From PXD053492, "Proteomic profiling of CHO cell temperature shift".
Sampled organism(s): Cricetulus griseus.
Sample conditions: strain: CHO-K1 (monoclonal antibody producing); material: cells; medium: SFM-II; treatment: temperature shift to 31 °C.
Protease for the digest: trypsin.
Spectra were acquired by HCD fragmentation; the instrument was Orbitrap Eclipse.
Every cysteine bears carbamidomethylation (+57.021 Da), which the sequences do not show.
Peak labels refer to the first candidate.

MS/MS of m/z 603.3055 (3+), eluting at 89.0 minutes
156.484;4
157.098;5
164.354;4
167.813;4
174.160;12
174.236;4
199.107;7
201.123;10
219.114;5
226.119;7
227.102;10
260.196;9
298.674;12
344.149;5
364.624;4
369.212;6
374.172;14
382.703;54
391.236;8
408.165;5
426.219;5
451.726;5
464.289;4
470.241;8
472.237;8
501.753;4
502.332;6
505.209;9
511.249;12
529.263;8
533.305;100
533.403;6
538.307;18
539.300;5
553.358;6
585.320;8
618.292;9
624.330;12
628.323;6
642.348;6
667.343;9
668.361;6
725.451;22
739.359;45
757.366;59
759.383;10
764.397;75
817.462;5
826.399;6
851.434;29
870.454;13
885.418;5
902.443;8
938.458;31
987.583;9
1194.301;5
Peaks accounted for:
y2+ +IK	260.20
y3+ +M	391.24
y4+ +F	538.31
y5+ +E	667.34
y6+ +P	764.40
y6++	382.70
y7+ +S	851.43
y7++	426.22
y8+ +S	938.46
b5+	529.26
b6+ +I	642.35
b7+ +D	757.37
b8+ +I	870.45
b4-NH3++	199.11
b5-H2O+	511.25
b6-H2O+	624.33
b7-H2O+	739.36
b9-H2O++	470.24
GV internal	157.10
IS internal	201.12
PE internal	227.10
PEF internal	374.17
KDID internal	472.24
PEFM internal	505.21
PEFMI internal	618.29
Proposed peptide: EGVKDIDISSPEFMIK
Est. probability: 99%
Modified residues: none
Molecular formula: C80H130N18O27S
Calculated mass: 1806.9074 Da
Mass error: -7.0 ppm
Share of listed intensity explained: 61%
Cleavages seen: 10 of 15
Observed mass: 1806.895 Da
Residues whose order the peaks leave open: E1-D5, I15-K16